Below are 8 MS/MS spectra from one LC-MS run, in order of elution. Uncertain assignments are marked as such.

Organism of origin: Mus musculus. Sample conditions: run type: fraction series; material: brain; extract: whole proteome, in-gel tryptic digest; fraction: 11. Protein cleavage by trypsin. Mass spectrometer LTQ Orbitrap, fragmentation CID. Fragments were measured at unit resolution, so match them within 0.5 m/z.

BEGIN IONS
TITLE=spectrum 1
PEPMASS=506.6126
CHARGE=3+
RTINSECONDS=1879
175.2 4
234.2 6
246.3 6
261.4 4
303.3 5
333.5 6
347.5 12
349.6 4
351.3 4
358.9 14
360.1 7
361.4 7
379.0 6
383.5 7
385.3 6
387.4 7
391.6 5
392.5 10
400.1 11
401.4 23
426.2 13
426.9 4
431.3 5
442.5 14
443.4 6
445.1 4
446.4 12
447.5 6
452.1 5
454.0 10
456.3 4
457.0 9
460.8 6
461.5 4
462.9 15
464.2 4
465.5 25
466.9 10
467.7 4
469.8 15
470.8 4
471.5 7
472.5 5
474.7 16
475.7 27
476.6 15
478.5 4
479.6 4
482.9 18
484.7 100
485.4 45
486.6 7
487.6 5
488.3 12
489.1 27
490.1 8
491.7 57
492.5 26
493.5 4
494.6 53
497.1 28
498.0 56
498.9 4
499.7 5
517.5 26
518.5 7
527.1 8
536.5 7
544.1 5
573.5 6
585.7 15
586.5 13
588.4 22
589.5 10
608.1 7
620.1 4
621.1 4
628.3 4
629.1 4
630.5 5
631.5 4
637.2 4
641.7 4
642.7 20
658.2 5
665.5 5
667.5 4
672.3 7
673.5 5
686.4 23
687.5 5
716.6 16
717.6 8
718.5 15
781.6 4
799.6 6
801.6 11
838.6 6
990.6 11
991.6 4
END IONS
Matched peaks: 347.5 is y3 +ISK | 446.4 is y4 +V | 517.5 is y5 +A | 588.4 is y6 +A | 484.7 is b5 | 585.7 is b6 +T | 801.6 is b8 +SE | 401.4 is b8^2 | 392.5 is b8-H2O^2 | 457.0 is b9-H2O^2 | 686.4 is b14^2 or y14-H2O^2 | 518.5 is y5+i | 589.5 is y6+i
ID: KQGGITSEQ[Deamidated]AAVISK - 60%; or KQ[Deamidated]GGITSEQAAVISK - 30%; or KQGGITSEQAAVISK as its M+1 isotope - 5%

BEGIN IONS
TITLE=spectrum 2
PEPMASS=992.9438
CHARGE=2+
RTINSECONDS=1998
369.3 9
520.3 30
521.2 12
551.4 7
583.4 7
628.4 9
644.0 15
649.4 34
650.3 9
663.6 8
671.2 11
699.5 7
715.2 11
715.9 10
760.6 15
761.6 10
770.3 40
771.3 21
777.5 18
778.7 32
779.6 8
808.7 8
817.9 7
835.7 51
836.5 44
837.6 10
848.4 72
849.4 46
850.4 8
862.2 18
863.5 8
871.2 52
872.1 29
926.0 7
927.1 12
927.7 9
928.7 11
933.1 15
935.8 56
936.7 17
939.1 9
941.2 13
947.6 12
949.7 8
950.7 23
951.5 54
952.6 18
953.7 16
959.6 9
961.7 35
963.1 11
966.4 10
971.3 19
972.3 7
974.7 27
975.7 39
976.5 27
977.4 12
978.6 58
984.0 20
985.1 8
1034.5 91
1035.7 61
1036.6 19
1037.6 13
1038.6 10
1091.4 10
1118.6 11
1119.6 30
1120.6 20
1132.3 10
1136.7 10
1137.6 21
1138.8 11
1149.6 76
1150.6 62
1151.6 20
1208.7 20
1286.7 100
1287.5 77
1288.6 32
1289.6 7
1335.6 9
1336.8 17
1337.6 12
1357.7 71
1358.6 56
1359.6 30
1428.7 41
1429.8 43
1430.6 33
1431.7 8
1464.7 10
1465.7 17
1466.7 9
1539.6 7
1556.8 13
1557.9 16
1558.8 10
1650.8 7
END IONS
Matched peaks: 520.3 is y4 | 649.4 is y5 +E | 777.5 is y6 +Q | 848.4 is y7 +A | 947.6 is y8 +V | 1034.5 is y9 +S | 1149.6 is y10 +D | 1286.7 is y11 +H | 644.0 is y11^2 | 1357.7 is y12 +A | 1428.7 is y13 +A | 715.2 is y13^2 | 1556.8 is y14 +Q | 835.7 is y15^2 +I | 871.2 is y16^2 +A | 935.8 is y17^2 +E | 628.4 is b6 | 699.5 is b7 +A | 951.5 is b9 +HD | 1137.6 is b11 +SV | 1208.7 is b12 +A | 1336.8 is b13 +Q | 1465.7 is b14 +E | 1650.8 is b16 +GQ | 1539.6 is y14-NH3 | 1119.6 is b11-H2O | 984.0 is p-H2O^2 | 521.2 is y4+i | 650.3 is y5+i | 849.4 is y7+i | 952.6 is b9+i | 1035.7 is y9+i | 1138.8 is b11+i | 1150.6 is y10+i | 1287.5 is y11+i | 1358.6 is y12+i | 1429.8 is y13+i | 1466.7 is b14+i
ID: N[Deamidated]EAIQAAHDSVAQEGQC[Carbamidomethyl]R - 85%; or NEAIQ[Deamidated]AAHDSVAQEGQC[Carbamidomethyl]R - 5%
Modifications: deamidation on N1 and carbamidomethylation on C17; Elemental formula: C78H125N27O32S; Error: +1.3 ppm; Bond coverage: 15 of 17; Source protein: Ubiquitin carboxyl-terminal hydrolase isozyme L1 (Uchl1, Q9R0P9)

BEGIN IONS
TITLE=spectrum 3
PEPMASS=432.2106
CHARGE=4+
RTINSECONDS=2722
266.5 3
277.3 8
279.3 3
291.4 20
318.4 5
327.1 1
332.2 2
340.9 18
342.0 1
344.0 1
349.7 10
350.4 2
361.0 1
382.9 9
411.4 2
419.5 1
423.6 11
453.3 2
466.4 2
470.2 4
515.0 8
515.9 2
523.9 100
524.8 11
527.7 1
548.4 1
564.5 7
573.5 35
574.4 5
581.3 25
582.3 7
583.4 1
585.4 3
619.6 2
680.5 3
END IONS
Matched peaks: 266.5 is y4^2 | 466.4 is y8^2 | 523.9 is y9^2 +N[Deamidated] | 349.7 is y9^3 | 573.5 is y10^2 +V | 382.9 is y10^3 | 453.3 is b3 +HEW | 581.3 is b4 +Q | 291.4 is b4^2 | 680.5 is b5 +V | 340.9 is b5^2 | 515.0 is y9-H2O^2 | 582.3 is b4+i
ID: HEWQVN[Deamidated]GLDDIKDR - 90%
Modifications: deamidation on N6; Elemental formula: C74H112N22O26; Error: +0.9 ppm; Bond coverage: 5 of 13; Source protein: Cofilin-2 (Cfl2, P45591)

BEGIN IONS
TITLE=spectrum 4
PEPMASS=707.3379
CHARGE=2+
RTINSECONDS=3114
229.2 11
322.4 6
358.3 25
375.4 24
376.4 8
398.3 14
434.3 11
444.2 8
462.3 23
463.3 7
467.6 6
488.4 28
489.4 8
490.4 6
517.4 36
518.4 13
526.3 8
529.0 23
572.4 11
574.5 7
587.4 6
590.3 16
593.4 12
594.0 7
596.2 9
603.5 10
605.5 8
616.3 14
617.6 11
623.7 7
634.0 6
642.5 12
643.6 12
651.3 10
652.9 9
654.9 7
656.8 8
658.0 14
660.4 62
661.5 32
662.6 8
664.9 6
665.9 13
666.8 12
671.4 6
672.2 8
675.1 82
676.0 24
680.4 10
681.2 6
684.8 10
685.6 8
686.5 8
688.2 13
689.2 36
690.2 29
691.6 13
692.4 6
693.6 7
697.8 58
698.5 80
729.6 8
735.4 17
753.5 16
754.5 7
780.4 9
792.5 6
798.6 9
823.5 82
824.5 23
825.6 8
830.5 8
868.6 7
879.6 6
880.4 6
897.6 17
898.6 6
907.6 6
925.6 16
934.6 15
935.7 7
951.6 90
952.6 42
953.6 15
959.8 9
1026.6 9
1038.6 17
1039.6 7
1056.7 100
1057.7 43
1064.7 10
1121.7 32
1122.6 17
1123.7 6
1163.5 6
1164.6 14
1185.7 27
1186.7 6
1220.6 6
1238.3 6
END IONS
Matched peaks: 375.4 is y3 +SLR | 488.4 is y4 +I | 603.5 is y5 +D | 660.4 is y6 +G | 823.5 is y7 +Y | 951.6 is y8 +Q | 1064.7 is y9 +I | 1121.7 is y10 +G | 462.3 is b5 | 590.3 is b6 +Q | 753.5 is b7 +Y | 925.6 is b9 +GD | 1038.6 is b10 +I | 358.3 is y3-NH3 | 444.2 is b5-H2O | 572.4 is b6-H2O | 735.4 is b7-H2O | 792.5 is b8-H2O | 907.6 is b9-H2O | 1220.6 is b12-H2O | 434.3 is a5 | 697.8 is p-H2O^2 | 376.4 is y3+i | 463.3 is b5+i | 489.4 is y4+i | 661.5 is y6+i | 754.5 is b7+i | 824.5 is y7+i | 952.6 is y8+i | 1039.6 is b10+i | 1122.6 is y10+i
ID: M[Oxidation]GSGIQYGDISLR as its M+1 isotope - 80%; or M[Oxidation]GSGIQ[Deamidated]YGDISLR - 5%
Source protein: Ras-related protein Rab-4B (Rab4b, Q91ZR1)

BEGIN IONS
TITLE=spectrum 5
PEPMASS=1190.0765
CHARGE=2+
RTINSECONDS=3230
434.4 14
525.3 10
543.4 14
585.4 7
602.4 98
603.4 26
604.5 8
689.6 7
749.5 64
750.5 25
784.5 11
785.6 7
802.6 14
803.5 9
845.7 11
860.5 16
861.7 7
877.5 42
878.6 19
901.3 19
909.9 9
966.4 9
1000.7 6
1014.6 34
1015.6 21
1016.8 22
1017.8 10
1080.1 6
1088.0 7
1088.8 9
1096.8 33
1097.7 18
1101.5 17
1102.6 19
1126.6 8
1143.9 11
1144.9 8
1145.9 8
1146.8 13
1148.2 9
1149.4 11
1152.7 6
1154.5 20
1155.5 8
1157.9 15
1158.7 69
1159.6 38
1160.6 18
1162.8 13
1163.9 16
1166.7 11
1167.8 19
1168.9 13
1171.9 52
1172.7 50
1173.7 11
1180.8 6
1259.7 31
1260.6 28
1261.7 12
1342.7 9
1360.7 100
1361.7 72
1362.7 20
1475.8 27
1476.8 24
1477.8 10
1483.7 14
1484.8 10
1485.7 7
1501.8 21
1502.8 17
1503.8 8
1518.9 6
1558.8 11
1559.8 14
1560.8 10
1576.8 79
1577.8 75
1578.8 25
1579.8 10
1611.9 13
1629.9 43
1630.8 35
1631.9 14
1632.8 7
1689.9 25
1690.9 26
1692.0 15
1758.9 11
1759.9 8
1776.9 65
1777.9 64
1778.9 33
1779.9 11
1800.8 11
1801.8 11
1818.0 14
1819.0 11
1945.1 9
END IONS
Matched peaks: 434.4 is y3 +MQR | 602.4 is y5 +PA | 749.5 is y6 +F | 877.5 is y7 +Q | 1014.6 is y8 +H | 1158.7 is y10 +GS | 1259.7 is y11 +T | 1360.7 is y12 +T | 1475.8 is y13 +D | 1576.8 is y14 +T | 1689.9 is y15 +I | 845.7 is y15^2 | 1818.0 is y16 +Q | 966.4 is y17^2 +L | 1016.8 is y18^2 +T | 1096.8 is y19^2 +C[Carbamidomethyl] | 689.6 is b6 | 802.6 is b7 +I | 1501.8 is b14 | 1629.9 is b15 +Q | 1776.9 is b16 +F | 1945.1 is b18 +PA | 585.4 is y5-NH3 | 860.5 is y7-NH3 | 1558.8 is y14-H2O | 1559.8 is y14-NH3 | 543.4 is b5-H2O | 784.5 is b7-H2O | 1000.7 is b9-H2O | 1611.9 is b15-H2O | 1758.9 is b16-H2O | 1102.6 is b10-NH3 or b20^2 | 1180.8 is p-H2O^2 | 603.4 is y5+i | 750.5 is y6+i | 803.5 is b7+i | 861.7 is y7-NH3+i | 878.6 is y7+i | 1015.6 is y8+i | 1159.6 is y10+i | 1361.7 is y12+i | 1476.8 is y13+i | 1502.8 is b14+i | 1560.8 is y14-NH3+i | 1577.8 is y14+i | 1630.8 is b15+i | 1690.9 is y15+i | 1777.9 is b16+i | 1819.0 is y16+i
ID: SVC[Carbamidomethyl]TLQITDTTGSHQFPAMQR as its M+1 isotope - 90%
Modifications: carbamidomethylation on C3; Elemental formula: C99H160N30O34S2; Bond coverage: 15 of 20; Source protein: GTP-binding protein Di-Ras1 (Diras1, Q91Z61)

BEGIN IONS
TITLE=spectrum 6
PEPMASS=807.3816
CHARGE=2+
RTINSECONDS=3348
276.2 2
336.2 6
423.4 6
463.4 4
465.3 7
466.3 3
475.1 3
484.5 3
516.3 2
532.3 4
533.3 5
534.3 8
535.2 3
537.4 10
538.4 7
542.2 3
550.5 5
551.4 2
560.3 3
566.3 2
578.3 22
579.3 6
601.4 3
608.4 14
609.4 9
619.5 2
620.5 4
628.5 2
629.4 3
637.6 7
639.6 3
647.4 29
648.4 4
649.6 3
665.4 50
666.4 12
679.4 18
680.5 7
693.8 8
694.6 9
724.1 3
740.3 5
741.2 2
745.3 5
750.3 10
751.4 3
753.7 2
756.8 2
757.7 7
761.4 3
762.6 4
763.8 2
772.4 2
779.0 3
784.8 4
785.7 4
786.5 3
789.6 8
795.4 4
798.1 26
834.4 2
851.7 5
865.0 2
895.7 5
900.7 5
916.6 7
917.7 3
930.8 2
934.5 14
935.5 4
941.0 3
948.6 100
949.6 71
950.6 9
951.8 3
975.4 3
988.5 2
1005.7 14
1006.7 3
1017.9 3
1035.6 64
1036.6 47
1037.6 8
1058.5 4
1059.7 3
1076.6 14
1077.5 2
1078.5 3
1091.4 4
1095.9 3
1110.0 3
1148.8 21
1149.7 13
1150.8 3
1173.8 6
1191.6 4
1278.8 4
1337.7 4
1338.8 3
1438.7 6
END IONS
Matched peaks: 276.2 is y2 +TR | 423.4 is y3 +F | 537.4 is y4 +N | 608.4 is y5 +A | 679.4 is y6 +A | 948.6 is y9 +PTA | 1035.6 is y10 +S | 1148.8 is y11 +L | 336.2 is b3 +N[Deamidated]GY | 465.3 is b4 +E | 578.3 is b5 +L | 665.4 is b6 +S | 934.5 is b9 +PTA | 1005.7 is b10 +A | 1076.6 is b11 +A | 1337.7 is b13 +NF | 1438.7 is b14 +T | 560.3 is b5-H2O | 647.4 is b6-H2O | 745.3 is b7-NH3 | 916.6 is b9-H2O | 988.5 is b10-NH3 | 1058.5 is b11-H2O | 798.1 is p-H2O^2 | 466.3 is b4+i | 579.3 is b5+i | 666.4 is b6+i | 680.5 is y6+i | 917.7 is b9-H2O+i | 935.5 is b9+i | 949.6 is y9+i | 1006.7 is b10+i | 1036.6 is y10+i | 1077.5 is b11+i | 1149.7 is y11+i | 1338.8 is b13+i
ID: N[Deamidated]GYELSPTAAANFTR as its M+1 isotope - 90%
Modifications: deamidation on N1; Elemental formula: C70H105N19O25; Bond coverage: 10 of 14; Source protein: Proteasome subunit beta type-2 (Psmb2, Q9R1P3)

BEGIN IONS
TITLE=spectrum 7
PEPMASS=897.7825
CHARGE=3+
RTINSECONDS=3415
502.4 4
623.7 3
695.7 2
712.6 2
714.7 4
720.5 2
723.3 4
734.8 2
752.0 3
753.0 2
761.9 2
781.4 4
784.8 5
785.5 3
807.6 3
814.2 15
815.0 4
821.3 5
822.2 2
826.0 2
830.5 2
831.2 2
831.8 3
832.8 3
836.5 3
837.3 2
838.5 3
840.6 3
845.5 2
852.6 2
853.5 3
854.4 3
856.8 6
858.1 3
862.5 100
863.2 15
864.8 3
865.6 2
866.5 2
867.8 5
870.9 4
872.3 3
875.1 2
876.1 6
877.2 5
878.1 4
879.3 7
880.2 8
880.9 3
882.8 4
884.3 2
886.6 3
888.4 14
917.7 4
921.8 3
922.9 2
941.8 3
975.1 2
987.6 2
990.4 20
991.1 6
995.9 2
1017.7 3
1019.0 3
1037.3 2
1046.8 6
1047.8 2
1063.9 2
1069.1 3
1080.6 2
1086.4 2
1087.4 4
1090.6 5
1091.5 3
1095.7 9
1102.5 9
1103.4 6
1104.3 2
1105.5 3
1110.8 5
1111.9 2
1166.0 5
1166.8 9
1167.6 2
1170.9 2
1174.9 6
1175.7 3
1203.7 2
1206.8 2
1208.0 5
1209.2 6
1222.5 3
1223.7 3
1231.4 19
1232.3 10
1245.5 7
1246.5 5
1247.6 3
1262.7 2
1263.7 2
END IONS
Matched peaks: 990.4 is y16^2 | 1231.4 is y20^2 | 814.2 is y7-NH3
ID: TQIQQLPEHIKEPMWETVPEEK as its M+1 isotope - 25%; or TQIQQ[Deamidated]LPEHIKEPMWETVPEEK - 5%

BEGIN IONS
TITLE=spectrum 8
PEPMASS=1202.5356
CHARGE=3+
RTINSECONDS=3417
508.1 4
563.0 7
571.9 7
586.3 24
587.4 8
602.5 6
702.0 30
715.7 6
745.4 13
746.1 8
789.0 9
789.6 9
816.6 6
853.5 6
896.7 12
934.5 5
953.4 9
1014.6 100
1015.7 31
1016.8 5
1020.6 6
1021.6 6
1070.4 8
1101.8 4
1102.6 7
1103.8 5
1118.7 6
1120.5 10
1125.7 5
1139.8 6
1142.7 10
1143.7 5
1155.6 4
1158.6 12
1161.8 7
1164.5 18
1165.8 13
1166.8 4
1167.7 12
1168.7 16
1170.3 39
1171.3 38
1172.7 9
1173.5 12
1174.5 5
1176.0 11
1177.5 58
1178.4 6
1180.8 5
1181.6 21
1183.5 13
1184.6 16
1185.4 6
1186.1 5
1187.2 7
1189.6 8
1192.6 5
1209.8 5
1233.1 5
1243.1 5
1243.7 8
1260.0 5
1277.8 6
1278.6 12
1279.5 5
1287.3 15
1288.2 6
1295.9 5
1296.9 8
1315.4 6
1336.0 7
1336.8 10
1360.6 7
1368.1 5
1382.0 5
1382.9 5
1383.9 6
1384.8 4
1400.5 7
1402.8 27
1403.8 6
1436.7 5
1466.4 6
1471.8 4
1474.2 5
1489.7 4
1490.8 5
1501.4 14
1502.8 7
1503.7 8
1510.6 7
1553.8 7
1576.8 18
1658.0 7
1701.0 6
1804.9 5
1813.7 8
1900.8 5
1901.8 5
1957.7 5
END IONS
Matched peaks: 586.3 is y5 | 816.6 is y7 +TE | 1014.6 is y9 +PT | 1142.7 is y10 +Q | 1402.8 is y12 +PY | 702.0 is y12^2 | 1489.7 is y13 +S | 745.4 is y13^2 | 1576.8 is y14 +S | 789.0 is y14^2 | 896.7 is y17^2 +SGA | 953.4 is y18^2 +I | 1164.5 is y22^2 | 1243.1 is y24^2 +AS | 1474.2 is y28^2 | 1502.8 is y29^2 +G | 934.5 is b9 | 1120.5 is b11 +GE | 1278.6 is b13 +AS | 1553.8 is b16 +STS | 1813.7 is b18 +M[Oxidation]I | 1900.8 is b19 +S | 1471.8 is y13-H2O | 1173.5 is b12-H2O | 1287.3 is b26-H2O^2 | 1501.4 is b30-H2O^2 | 587.4 is y5+i | 1015.7 is y9+i | 1143.7 is y10+i | 1174.5 is b12-H2O+i | 1279.5 is b13+i | 1403.8 is y12+i | 1490.8 is y13+i | 1901.8 is b19+i
ID: GGEELDGFEGEASSTSM[Oxidation]ISGASSPYQPTTEPVSQR as its M+1 isotope - 99%
Modifications: oxidation on M17; Elemental formula: C149H230N40O62S; Bond coverage: 16 of 34; Source protein: CKLF-like MARVEL transmembrane domain-containing protein 4 (Cmtm4, Q8CJ61)